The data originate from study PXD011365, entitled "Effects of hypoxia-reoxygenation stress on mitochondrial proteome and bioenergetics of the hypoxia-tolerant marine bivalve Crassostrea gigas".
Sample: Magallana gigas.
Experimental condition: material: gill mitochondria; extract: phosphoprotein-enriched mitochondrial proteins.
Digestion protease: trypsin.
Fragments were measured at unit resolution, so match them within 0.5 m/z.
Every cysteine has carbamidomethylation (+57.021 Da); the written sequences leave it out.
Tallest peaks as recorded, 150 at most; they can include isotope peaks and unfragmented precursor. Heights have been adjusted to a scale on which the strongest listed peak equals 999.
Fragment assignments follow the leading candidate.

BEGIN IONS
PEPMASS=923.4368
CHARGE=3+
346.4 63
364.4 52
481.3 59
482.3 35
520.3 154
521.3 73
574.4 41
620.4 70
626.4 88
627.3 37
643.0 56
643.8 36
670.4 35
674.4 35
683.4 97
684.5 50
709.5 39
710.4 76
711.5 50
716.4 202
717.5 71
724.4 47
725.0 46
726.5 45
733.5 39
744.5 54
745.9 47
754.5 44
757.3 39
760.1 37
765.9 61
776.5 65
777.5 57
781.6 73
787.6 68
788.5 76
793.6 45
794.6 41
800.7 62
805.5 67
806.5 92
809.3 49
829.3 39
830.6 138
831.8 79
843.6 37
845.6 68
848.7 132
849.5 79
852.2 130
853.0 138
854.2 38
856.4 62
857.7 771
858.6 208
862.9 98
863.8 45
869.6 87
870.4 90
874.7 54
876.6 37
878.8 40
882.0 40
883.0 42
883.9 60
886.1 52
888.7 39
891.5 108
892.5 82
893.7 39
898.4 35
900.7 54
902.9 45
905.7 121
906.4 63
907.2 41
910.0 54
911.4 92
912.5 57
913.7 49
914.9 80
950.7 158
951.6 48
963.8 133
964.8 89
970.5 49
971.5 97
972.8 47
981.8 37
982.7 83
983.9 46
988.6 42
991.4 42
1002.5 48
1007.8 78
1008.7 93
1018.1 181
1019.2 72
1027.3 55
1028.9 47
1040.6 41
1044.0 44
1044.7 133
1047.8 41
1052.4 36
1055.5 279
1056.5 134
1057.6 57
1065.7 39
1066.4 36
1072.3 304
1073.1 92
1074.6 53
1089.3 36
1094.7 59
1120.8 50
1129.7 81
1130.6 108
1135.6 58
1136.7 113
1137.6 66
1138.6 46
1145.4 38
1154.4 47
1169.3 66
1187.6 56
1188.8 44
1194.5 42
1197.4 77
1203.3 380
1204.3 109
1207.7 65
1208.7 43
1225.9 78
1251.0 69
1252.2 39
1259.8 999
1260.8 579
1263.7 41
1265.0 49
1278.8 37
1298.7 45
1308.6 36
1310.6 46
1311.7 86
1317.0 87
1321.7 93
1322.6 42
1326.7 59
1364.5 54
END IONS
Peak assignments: 716.4 y6 | 1044.7 y10 | 1207.7 y11 +Y | 1321.7 y12 +N | 857.7 y16 2+ | 950.7 y18 2+ +AD | 1072.3 y21 2+ +GAD | 1129.7 y22 2+ +D | 1203.3 y23 2+ +F | 1259.8 y24 2+ +I | 364.4 b3 +HII | 626.4 b5 +FD | 683.4 b6 +G | 754.5 b7 +A | 869.6 b8 +D | 1055.5 b10 +AD | 1310.6 b13 +PTG | 862.9 b16 2+ +HNY | 891.5 b17 2+ +G | 848.7 y16-H2O 2+ | 1018.1 b20-H2O 2+ | 684.5 b6 13C | 717.5 y6 13C | 1056.5 b10 13C | 1208.7 y11 13C | 1322.6 y12 13C
Possible peptides: {"HIIFDGADADPTGHNYGASIPIEMAR": "99%"}
PTMs: none
Error: -5.0 ppm
Share of listed intensity explained: 37%
Backbone bonds with an ion: 14 of 25
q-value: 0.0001
Order not fixed by the main ion series: H1-I2, A9-D10, P11-G13, A18-I20, P21-R26